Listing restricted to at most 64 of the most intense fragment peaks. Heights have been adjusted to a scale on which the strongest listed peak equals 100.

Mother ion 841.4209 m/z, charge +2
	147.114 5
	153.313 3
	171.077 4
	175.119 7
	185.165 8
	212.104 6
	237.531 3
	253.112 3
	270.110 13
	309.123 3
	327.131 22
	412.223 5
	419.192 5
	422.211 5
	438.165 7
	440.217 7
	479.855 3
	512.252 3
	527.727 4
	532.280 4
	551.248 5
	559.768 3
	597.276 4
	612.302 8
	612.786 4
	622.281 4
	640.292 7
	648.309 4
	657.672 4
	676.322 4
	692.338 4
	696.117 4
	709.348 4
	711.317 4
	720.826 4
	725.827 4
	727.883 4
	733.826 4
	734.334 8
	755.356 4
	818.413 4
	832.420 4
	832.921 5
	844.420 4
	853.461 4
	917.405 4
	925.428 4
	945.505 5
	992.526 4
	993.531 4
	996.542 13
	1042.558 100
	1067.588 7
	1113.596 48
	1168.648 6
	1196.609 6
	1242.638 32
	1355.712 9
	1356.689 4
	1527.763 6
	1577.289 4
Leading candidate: GPGDLEAPSNLVIS[+27.9949]ER
Chance of being right: 85%
Elemental formula: C71H116N20O27; Error: -2.8 ppm; Backbone bonds with an ion: 10 of 15; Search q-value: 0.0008
Interpreted peaks:
  175.119 y1
  212.104 b3
  270.110 PGD internal
  309.123 b4-H2O
  327.131 b4
  412.223 a5
  419.192 y3
  440.217 b5
  532.280 y4
  551.248 b6-H2O
  612.302 a7
  622.281 b7-H2O
  640.292 b7
  832.420 prec-H2O^2
  832.921 prec-NH3^2
  945.505 y8
  1042.558 y9
  1113.596 y10
  1242.638 y11
  1355.712 y12
  1527.763 y14

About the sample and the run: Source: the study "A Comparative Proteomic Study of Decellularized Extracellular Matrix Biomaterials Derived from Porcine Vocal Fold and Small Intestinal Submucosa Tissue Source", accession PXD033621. The sample comes from Sus scrofa. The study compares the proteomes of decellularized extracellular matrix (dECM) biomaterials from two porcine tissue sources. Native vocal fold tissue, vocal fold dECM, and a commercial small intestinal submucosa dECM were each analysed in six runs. Conditions of this sample: material: vocal fold; treatment: decellularized. The proteins underwent trypsin digestion. MS/MS acquired on Orbitrap Fusion.